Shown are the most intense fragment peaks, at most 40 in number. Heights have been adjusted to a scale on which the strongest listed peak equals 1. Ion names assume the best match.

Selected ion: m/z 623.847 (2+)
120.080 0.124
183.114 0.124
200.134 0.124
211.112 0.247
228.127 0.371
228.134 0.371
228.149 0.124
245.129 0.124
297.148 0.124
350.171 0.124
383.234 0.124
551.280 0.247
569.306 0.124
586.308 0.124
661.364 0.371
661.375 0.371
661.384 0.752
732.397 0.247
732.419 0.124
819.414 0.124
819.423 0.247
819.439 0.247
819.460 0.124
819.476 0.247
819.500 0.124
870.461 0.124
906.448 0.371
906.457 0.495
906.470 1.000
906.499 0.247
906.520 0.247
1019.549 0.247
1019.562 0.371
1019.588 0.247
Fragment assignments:
m/z 661.36: y5
m/z 732.40: y6 +A
m/z 819.44: y7 +S
m/z 906.47: y8 +S
m/z 1019.55: y9 +L
m/z 228.13: b2 +LN
m/z 586.31: b6
m/z 120.08: immonium F
Shortlist:
1) LNLSSAPFLER | 99%
Modifications: none | Cleavages seen: 5 of 10 | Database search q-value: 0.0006 | Protein match: Eukaryotic translation initiation factor 3 subunit H (CHLRE_16g676314v5, A8JBC8) | Protein positions: 210-220 | Species: Chlamydomonas reinhardtii

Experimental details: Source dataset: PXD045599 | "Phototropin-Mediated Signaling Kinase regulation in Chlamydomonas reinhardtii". The sample material stems from Chlamydomonas reinhardtii. Digestion of the proteins employed trypsin. Measured on TripleTOF 5600.